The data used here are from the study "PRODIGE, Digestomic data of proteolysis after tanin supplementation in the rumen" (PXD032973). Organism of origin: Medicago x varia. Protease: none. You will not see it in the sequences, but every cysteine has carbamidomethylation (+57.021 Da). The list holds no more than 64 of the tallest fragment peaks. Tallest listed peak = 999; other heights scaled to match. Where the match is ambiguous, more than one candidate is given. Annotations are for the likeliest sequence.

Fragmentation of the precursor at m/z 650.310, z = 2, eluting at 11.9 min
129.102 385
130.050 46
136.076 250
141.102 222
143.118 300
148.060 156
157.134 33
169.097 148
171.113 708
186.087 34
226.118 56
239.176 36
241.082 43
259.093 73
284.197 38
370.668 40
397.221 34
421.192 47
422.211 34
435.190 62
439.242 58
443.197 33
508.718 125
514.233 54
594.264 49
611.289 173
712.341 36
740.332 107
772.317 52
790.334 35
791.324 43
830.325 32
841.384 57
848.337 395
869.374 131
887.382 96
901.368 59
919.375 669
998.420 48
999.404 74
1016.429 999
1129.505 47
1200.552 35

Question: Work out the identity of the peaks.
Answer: 148.060 [y1 +E], 791.324 [y7], 848.337 [y8 +G], 919.375 [y9 +A], 1016.429 [y10 +P], 508.718 [y10^2], 1129.505 [y11 +L], 1200.552 [y12 +A], 171.113 [b2 +VA], 284.197 [b3 +L], 130.050 [y1-H2O], 259.093 [y2-H2O], 830.325 [y8-H2O], 901.368 [y9-H2O], 998.420 [y10-H2O], 999.404 [y10-NH3], 143.118 [a2], 141.102 [internal-PA-CO], 169.097 [internal-PA], 186.087 [internal-AGG], 226.118 [internal-PAG], 439.242 [internal-PAGGR]

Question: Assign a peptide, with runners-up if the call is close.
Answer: VALPAGGRGDEEE - secure, 99%